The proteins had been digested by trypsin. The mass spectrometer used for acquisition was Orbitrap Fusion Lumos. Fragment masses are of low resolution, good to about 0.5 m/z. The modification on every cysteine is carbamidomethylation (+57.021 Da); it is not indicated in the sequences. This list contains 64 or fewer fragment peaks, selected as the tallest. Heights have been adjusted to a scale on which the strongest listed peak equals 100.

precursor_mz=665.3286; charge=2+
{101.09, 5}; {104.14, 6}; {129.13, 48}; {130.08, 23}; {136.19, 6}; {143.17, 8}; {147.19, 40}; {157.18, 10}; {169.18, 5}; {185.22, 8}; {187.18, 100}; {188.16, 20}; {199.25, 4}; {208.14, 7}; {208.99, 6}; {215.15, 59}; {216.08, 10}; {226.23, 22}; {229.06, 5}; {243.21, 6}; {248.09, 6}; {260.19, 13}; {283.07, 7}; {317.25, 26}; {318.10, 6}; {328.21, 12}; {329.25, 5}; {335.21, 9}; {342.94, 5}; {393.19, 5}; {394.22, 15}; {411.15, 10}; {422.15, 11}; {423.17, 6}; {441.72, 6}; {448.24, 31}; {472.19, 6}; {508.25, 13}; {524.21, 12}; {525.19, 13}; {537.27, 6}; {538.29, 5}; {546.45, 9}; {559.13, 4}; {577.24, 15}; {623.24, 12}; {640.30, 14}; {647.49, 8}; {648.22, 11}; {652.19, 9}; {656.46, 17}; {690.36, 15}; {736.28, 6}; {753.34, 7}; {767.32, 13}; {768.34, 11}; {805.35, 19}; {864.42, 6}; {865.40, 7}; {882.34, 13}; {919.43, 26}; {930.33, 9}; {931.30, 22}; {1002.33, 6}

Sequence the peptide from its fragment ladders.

The precursor m/z of 665.3286 at charge 2+ translates to a neutral mass of 1328.643 Da.

y fragments, read from the C-terminus, starting with one water and one proton (19.018):
y1 147.19: +128.17 = K/Q
y2 260.19: +113.00 = L/I
y3 317.25: +57.06 = G
y4 448.24: +130.99 = M
y5 577.24: +129.00 = E
y6 690.36: +113.12 = L/I
y7 805.35: +114.99 = D
y8 919.43: +114.08 = N
Mass difference, last y ion to MH+: 410.22 = a stretch that the mass alone does not identify

Starting from a proton (1.007), the b series reads from the N-terminus:
b2 169.18: +168.17 = a gap that fits A + P (order open)
b3 283.07: +113.89 = N
b4 411.15: +128.08 = K/Q
b5 525.19: +114.04 = N
b6 640.30: +115.11 = D
b7 753.34: +113.04 = L/I
b8 882.34: +129.00 = E

Partial sequence: [gap 168.17]N(K/Q)NDLEMGL(K/Q). Read L as L or I.

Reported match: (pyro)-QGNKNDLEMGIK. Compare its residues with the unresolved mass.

168.17 Da is (pyro)-QG, whose residues add up to 168.053.
The peptide's calculated mass is 1328.639 Da.

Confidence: firm, 99%
Assignments: 104.14 is imm. M, 129.13 is y1-H2O, 147.19 is y1, 169.18 is b2, 243.21 is y2-NH3, 260.19 is y2, 283.07 is b3, 317.25 is y3, 393.19 is b4-H2O, 394.22 is b4-NH3 or y7-H2O++, 411.15 is b4, 441.72 is b8++, 448.24 is y4, 508.25 is b5-NH3, 524.21 is y9++, 525.19 is b5, 577.24 is y5, 623.24 is b6-NH3, 640.30 is b6, 656.46 is p-H2O++, 690.36 is y6, 736.28 is b7-NH3, 753.34 is b7, 805.35 is y7, 864.42 is b8-H2O, 865.40 is b8-NH3, 882.34 is b8, 919.43 is y8